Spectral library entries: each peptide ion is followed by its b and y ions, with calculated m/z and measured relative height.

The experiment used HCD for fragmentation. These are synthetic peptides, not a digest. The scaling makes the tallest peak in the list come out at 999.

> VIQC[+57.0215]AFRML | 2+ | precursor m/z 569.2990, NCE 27
132.102; I=40 = y1 | 213.160; I=280 = b2 | 263.142; I=50 = y2 | 341.218; I=140 = b3 | 399.193; I=10 = y6++ | 419.243; I=160 = y3 | 438.231; I=90 = b7++ | 463.223; I=300 = y7++ | 501.249; I=30 = b4 | 503.752; I=10 = b8++ |
519.765; I=90 = y8++ | 566.312; I=230 = y4 | 572.286; I=20 = b5 | 637.349; I=280 = y5 | 797.380; I=709 = y6 | 875.456; I=60 = b7 | 925.438; I=999 = y7 | 1006.496; I=30 = b8 | 1038.522; I=70 = y8

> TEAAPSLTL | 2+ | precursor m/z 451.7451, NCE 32
132.102; I=200 = y1 | 231.098; I=999 = b2 | 233.150; I=180 = y2 | 670.341; I=30 = b7 | 672.393; I=400 = y7 | 771.388; I=50 = b8 | 801.435; I=50 = y8

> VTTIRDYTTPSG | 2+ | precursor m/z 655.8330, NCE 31
163.071; I=30 = y2 | 201.123; I=50 = b2 | 260.124; I=999 = y3 | 361.172; I=70 = y4 | 571.356; I=20 = b5 | 686.383; I=30 = b6 | 849.446; I=30 = b7 | 896.411; I=20 = y8 | 950.494; I=90 = b8 | 1009.495; I=10 = y9 |
1051.542; I=509 = b9 | 1110.543; I=70 = y10 | 1211.590; I=20 = y11

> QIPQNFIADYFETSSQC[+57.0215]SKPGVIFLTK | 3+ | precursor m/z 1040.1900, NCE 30
147.113; I=120 = y1 | 242.150; I=330 = b2 | 248.160; I=340 = y2 | 339.203; I=30 = b3 | 361.245; I=140 = y3 | 508.313; I=270 = y4 | 621.397; I=190 = y5 | 625.352; I=70 = y11++ | 776.414; I=60 = y14++ | 826.937; I=150 = y15++ |
874.540; I=999 = y8 | 891.459; I=160 = y16++ | 964.993; I=160 = y17++ | 1002.635; I=50 = y9 | 1046.525; I=230 = y18++ | 1089.667; I=170 = y10 | 1104.038; I=180 = y19++ | 1139.557; I=669 = y20++ | 1196.099; I=330 = y21++ | 1249.697; I=170 = y11 |
1269.633; I=170 = y22++ | 1326.654; I=260 = y23++ | 1439.210; I=380 = y25++ | 1464.788; I=120 = y13 | 1551.820; I=120 = y14

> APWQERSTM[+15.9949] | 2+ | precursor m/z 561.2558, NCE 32
166.053; I=260 = y1 | 169.097; I=290 = b2 | 267.101; I=100 = y2 | 354.133; I=20 = y3 | 355.176; I=80 = b3 | 477.211; I=80 = y7++ | 483.235; I=30 = b4 | 510.234; I=110 = y4 | 525.737; I=999 = y8++ | 612.278; I=10 = b5 |
639.277; I=390 = y5 | 767.335; I=809 = y6 | 953.415; I=819 = y7 | 956.458; I=50 = b8 | 1050.467; I=50 = y8

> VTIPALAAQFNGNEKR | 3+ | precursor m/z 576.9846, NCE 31
175.119; I=110 = y1 | 201.123; I=270 = b2 | 303.214; I=90 = y2 | 496.749; I=20 = y8++ | 532.268; I=100 = y9++ | 567.786; I=140 = y10++ | 603.321; I=100 = y5 | 624.328; I=190 = y11++ | 659.847; I=130 = y12++ | 708.373; I=999 = y13++ |
717.364; I=140 = y6 | 764.915; I=130 = y14++ | 864.432; I=210 = y7 | 992.491; I=160 = y8 | 1063.528; I=210 = y9 | 1134.565; I=150 = y10 | 1247.649; I=50 = y11

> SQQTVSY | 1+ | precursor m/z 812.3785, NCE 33
182.081; I=53 = y1 | 216.098; I=999 = b2 | 269.113; I=223 = y2 | 344.156; I=644 = b3 | 445.204; I=526 = b4 | 544.273; I=92 = b5 | 631.305; I=79 = b6

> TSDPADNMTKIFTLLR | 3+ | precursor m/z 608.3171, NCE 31
175.119; I=30 = y1 | 189.087; I=130 = b2 | 288.203; I=10 = y2 | 304.114; I=60 = b3 | 401.287; I=20 = y3 | 502.335; I=50 = y4 | 618.860; I=60 = y10++ | 649.403; I=120 = y5 | 676.374; I=90 = y11++ | 711.892; I=130 = y12++ |
760.419; I=999 = y13++ | 762.487; I=90 = y6 | 817.932; I=330 = y14++ | 861.448; I=110 = y15++ | 890.582; I=50 = y7 | 991.630; I=60 = y8 | 1122.670; I=20 = y9 | 1236.713; I=20 = y10 | 1351.740; I=10 = y11

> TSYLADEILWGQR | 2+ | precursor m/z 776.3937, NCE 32
175.119; I=100 = y1 | 189.087; I=100 = b2 | 303.178; I=50 = y2 | 352.150; I=290 = b3 | 360.199; I=390 = y3 | 465.234; I=70 = b4 | 536.271; I=30 = b5 | 546.278; I=470 = y4 | 651.298; I=20 = b6 | 659.362; I=420 = y5 |
772.446; I=270 = y6 | 780.341; I=30 = b7 | 893.425; I=30 = b8 | 901.489; I=320 = y7 | 1016.516; I=629 = y8 | 1087.553; I=999 = y9 | 1200.637; I=320 = y10 | 1363.700; I=80 = y11